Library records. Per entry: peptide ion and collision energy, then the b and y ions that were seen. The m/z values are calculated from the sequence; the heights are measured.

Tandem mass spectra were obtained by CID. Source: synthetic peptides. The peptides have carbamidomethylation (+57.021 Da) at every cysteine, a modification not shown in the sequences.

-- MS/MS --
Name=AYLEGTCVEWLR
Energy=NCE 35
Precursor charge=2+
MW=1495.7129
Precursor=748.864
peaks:
235.11: 9 = b2; 288.20: 20 = y2; 348.19: 16 = b3
431.72: 2 = y6(2+); 474.28: 48 = y3; 477.23: 21 = b4
482.24: 1 = y7(2+); 510.75: 3 = y8(2+); 534.26: 7 = b5
575.27: 13 = y9(2+); 603.32: 49 = y4; 631.81: 100 = y10(2+)
635.30: 22 = b6; 702.39: 28 = y5; 713.35: 12 = y11(2+)
795.33: 8 = b7; 862.42: 45 = y6; 894.40: 19 = b8
963.47: 26 = y7; 1020.49: 100 = y8; 1023.45: 34 = b9
1149.54: 49 = y9; 1209.52: 20 = b10; 1262.62: 12 = y10
1322.61: 15 = b11

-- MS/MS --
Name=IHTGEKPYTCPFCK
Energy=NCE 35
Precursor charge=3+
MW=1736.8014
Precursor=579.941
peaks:
251.15: 26 = b2; 307.14: 2 = y2; 352.20: 3 = b3
488.21: 3 = y7(2+); 536.73: 61 = y8(2+); 538.26: 2 = b5
551.26: 8 = y4; 594.28: 1 = b10(2+); 600.78: 4 = y9(2+)
666.36: 2 = b6; 693.81: 30 = y11(2+); 711.30: 4 = y5
716.34: 2 = b12(2+); 744.34: 100 = y12(2+); 796.36: 4 = b13(2+)
812.34: 6 = y6; 975.41: 2 = y7; 1072.46: 7 = y8

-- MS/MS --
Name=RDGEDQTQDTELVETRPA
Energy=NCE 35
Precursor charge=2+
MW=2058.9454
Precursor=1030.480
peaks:
329.16: 2 = b3; 444.26: 37 = y4; 458.20: 12 = b4
573.23: 100 = b5; 629.82: 2 = y11(2+); 638.26: 2 = b11(2+)
672.37: 4 = y6; 694.80: 1 = b12(2+); 701.28: 7 = b6
785.45: 26 = y7; 802.33: 6 = b7; 808.86: 3 = b14(2+)
859.38: 1 = b15(2+); 894.92: 3 = y16(2+); 914.49: 7 = y8
930.39: 8 = b8; 937.43: 66 = b16(2+); 952.43: 2 = y17(2+)
985.96: 5 = b17(2+); 1015.54: 92 = y9; 1045.42: 84 = b9
1130.57: 8 = y10; 1146.47: 3 = b10; 1258.63: 9 = y11
1275.51: 20 = b11; 1359.68: 8 = y12; 1388.59: 10 = b12
1487.66: 64 = b13; 1602.76: 9 = y14; 1616.70: 36 = b14
1717.75: 3 = b15; 1788.82: 17 = y16

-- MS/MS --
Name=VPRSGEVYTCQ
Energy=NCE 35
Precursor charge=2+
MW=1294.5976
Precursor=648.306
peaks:
307.11: 43 = y2; 353.23: 6 = b3; 408.15: 37 = y3
440.26: 2 = b4; 444.73: 2 = b8(2+); 495.26: 4 = b9(2+)
497.28: 3 = b5; 571.22: 55 = y4; 575.27: 26 = b10(2+)
598.77: 38 = y10(2+); 626.33: 49 = b6; 670.29: 8 = y5
725.39: 92 = b7; 856.35: 2 = y7; 888.46: 100 = b8
943.38: 8 = y8; 989.51: 65 = b9; 1099.48: 3 = y9
1149.54: 42 = b10

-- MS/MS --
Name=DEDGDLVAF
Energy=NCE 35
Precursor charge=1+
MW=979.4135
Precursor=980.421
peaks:
360.10: 2 = b3; 417.13: 1 = b4; 449.28: 1 = y4
532.15: 9 = b5; 621.32: 1 = y6; 645.24: 16 = b6
736.35: 2 = y7; 744.30: 77 = b7; 815.34: 100 = b8

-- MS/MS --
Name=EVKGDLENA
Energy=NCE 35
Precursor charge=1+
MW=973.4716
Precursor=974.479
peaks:
357.21: 3 = b3; 414.23: 10 = b4; 446.22: 1 = y4
529.26: 16 = b5; 618.27: 10 = y6; 642.35: 22 = b6
746.37: 100 = y7; 771.39: 38 = b7; 845.44: 36 = y8
885.43: 88 = b8

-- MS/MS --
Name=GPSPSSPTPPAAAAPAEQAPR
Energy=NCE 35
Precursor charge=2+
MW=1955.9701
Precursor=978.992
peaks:
343.21: 2 = y3; 426.20: 2 = b5; 471.27: 8 = y4
491.26: 2 = y10(2+); 513.23: 5 = b6; 575.30: 1 = y12(2+)
600.31: 3 = y5; 610.28: 1 = b7; 623.83: 38 = y13(2+)
671.35: 2 = y6; 711.33: 15 = b8; 722.88: 7 = y15(2+)
766.40: 7 = y16(2+); 768.40: 53 = y7; 808.38: 1 = b9
809.91: 1 = y17(2+); 839.44: 25 = y8; 858.44: 60 = y18(2+)
901.96: 12 = y19(2+); 905.44: 1 = b10; 910.47: 19 = y9
981.51: 2 = y10; 1047.51: 6 = b12; 1052.55: 4 = y11
1118.55: 10 = b13; 1149.60: 9 = y12; 1189.58: 20 = b14
1246.65: 100 = y13; 1347.70: 5 = y14; 1357.67: 2 = b16
1444.75: 44 = y15; 1486.72: 3 = b17; 1531.79: 4 = y16
1614.78: 2 = b18; 1618.82: 1 = y17; 1685.81: 3 = b19

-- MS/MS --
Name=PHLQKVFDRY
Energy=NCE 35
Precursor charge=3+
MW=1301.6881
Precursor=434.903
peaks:
182.08: 6 = y1; 235.12: 57 = b2; 300.64: 3 = y4(2+)
302.68: 4 = b5(2+); 338.18: 34 = y2; 348.20: 9 = b3
350.18: 18 = y5(2+); 352.22: 38 = b6(2+); 414.22: 14 = y6(2+)
425.75: 4 = b7(2+); 453.21: 29 = y3; 476.26: 12 = b4
478.25: 8 = y7(2+); 483.26: 3 = b8(2+); 534.80: 88 = y8(2+)
561.31: 6 = b9(2+); 600.28: 100 = y4; 603.32: 87 = y9(2+)
604.36: 42 = b5; 699.35: 24 = y5; 827.44: 8 = y6
955.50: 2 = y7

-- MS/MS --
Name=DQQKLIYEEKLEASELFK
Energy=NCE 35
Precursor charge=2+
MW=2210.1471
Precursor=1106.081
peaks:
372.15: 5 = b3; 407.27: 5 = y3; 500.25: 6 = b4
536.31: 5 = y4; 597.32: 1 = y10(2+); 613.33: 23 = b5
623.34: 12 = y5; 694.38: 22 = y6; 726.41: 26 = b6
743.38: 1 = y12(2+); 759.40: 2 = b12(2+); 794.91: 2 = b13(2+)
799.92: 2 = y13(2+); 823.42: 19 = y7; 838.43: 2 = b14(2+)
856.46: 3 = y14(2+); 889.48: 14 = b7; 902.95: 4 = b15(2+)
920.51: 19 = y15(2+); 936.50: 28 = y8; 959.49: 10 = b16(2+)
984.54: 9 = y16(2+); 1018.52: 14 = b8; 1033.03: 13 = b17(2+)
1048.57: 37 = y17(2+); 1064.60: 29 = y9; 1147.56: 10 = b9
1193.64: 30 = y10; 1275.66: 12 = b10; 1322.68: 35 = y11
1388.74: 14 = b11; 1485.75: 100 = y12; 1517.78: 21 = b12
1588.82: 11 = b13; 1598.83: 51 = y13; 1675.85: 4 = b14
1711.92: 33 = y14; 1804.90: 7 = b15; 1840.01: 6 = y15
1917.98: 5 = b16